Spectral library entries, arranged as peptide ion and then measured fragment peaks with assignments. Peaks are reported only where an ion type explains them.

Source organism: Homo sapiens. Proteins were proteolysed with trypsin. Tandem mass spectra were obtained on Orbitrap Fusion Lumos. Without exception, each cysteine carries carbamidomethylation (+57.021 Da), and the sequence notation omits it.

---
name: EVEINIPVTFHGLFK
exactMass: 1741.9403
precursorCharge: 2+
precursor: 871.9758
m_z: [1045.583, 358.161, 201.123, 1272.710, 357.176, 229.118, 228.134, 601.346, 340.151, 211.107, 1158.664, 849.458, 585.291, 339.166, 1027.572, 582.302, 471.246, 464.287, 197.128, 453.235, 243.133, 425.239, 1385.802, 639.328, 698.374, 748.415, 200.138, 215.139, 225.123, 680.365, 1255.690, 455.238, 294.183, 298.176]
i: [100, 25, 17, 17, 16, 16, 14, 14, 13, 12, 12, 10, 9, 8, 7, 7, 7, 7, 7, 7, 6, 6, 5, 5, 5, 5, 4, 4, 4, 4, 3, 3, 3, 3]
ion: ["y9", "b3", "a2", "y11", "int. EIN", "b2", "int. IN", "y5", "b3-18", "b2-18", "y10", "y7", "b5", "int. EIN-18", "y9-18", "int. PVTFH", "b4", "y4", "int. PV", "b4-18", "int. EI", "y7^2+", "y12", "int. PVTFHG", "b6", "y6", "int. IN-28", "int. EI-28", "int. EI-18", "b6-18", "y11-17", "int. FHGL", "y2", "int. PVT"]
Probability correct: 99%